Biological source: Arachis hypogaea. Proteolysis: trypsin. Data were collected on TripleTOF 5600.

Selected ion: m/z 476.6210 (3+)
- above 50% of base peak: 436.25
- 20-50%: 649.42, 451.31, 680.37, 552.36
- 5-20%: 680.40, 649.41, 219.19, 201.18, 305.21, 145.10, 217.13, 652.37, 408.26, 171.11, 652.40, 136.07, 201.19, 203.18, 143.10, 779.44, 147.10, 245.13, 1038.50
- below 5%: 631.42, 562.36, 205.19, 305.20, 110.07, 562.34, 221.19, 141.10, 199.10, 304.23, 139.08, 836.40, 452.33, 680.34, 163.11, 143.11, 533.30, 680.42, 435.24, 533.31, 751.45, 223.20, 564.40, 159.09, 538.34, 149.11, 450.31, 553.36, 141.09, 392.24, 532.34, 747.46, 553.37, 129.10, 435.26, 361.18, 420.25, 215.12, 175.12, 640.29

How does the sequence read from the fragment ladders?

The precursor, m/z 476.6210 with charge state 3+, has neutral mass 1426.841 Da.

The y ions, taken from the C-terminus, build up from water plus a proton (19.018):
y1 451.31: +432.29 = K(+304.21)
y2 552.36: +101.05 = T
y3 649.42: +97.06 = P
How far from the last y ion to MH+? 778.43 = an open gap

The b series goes from the N-terminus, and its starting value is a proton (1.007):
b1 436.25: +435.24 = M with the terminal +304.21
b2 533.31: +97.06 = P
b3 680.37: +147.06 = F
b4 779.44: +99.07 = V
Last b ion to MH+ minus water: 630.40 = an open gap

Result: [+304.2054]-MPFVPTK[+304.2054], 1426.847 Da (calculated).

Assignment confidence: near certain
Fragment assignments: 451.31: y1 | 552.36: y2 | 649.42: y3 | 436.25: b1 | 533.31: b2 | 680.37: b3 | 779.44: b4 | 408.26: a1 | 652.37: a3 | 751.45: a4 | 217.13: PF-CO internal | 245.13: PF internal